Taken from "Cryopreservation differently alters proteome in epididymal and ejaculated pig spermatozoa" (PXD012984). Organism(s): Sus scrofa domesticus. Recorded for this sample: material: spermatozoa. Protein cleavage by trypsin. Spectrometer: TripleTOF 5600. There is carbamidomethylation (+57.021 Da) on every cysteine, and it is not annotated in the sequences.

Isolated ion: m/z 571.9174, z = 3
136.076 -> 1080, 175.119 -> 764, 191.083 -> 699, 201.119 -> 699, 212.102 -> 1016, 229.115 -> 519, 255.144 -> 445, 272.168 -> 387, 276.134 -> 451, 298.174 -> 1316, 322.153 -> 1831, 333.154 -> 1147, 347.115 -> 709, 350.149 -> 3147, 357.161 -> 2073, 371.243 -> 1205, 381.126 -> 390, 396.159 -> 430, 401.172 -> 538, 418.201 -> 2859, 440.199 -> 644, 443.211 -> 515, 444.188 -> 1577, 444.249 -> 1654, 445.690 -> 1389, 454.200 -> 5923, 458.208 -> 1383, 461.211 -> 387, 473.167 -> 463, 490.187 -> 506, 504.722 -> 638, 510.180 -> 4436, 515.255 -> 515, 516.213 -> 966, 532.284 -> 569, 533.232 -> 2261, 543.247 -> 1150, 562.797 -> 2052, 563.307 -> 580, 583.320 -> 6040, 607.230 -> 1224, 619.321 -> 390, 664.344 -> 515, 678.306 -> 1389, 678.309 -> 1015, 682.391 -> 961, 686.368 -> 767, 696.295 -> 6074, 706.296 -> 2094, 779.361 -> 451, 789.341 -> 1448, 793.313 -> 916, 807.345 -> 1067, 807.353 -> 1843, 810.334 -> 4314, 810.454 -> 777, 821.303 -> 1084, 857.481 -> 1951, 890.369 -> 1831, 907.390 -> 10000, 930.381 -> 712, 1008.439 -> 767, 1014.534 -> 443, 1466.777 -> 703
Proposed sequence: YWCPVTPNYDQDR (high, 99%)
Modified residues: only the fixed ones; Chemical formula: C76H104N20O24S; Precursor mass error: +3.0 ppm; Intensity explained: 64%; Precursor neutral mass: 1712.730 Da
Fragment assignments: {"907.390": "y7", "696.295": "y5", "454.200": "y7²⁺", "510.180": "b3", "810.334": "y6", "350.149": "b2", "418.201": "y3", "533.232": "y4", "706.296": "b5", "357.161": "int. CPV", "807.353": "b6", "322.153": "a2", "890.369": "y7-NH3", "789.341": "b6-H2O", "445.690": "y7-NH3²⁺", "678.306": "a5", "458.208": "int. CPVT", "298.174": "int. PVT", "607.230": "b4", "136.076": "Imm-Y", "212.102": "int. PN", "793.313": "y6-NH3", "1008.439": "y8", "175.119": "y1", "347.115": "int. WC", "504.722": "y8²⁺", "401.172": "y3-NH3"}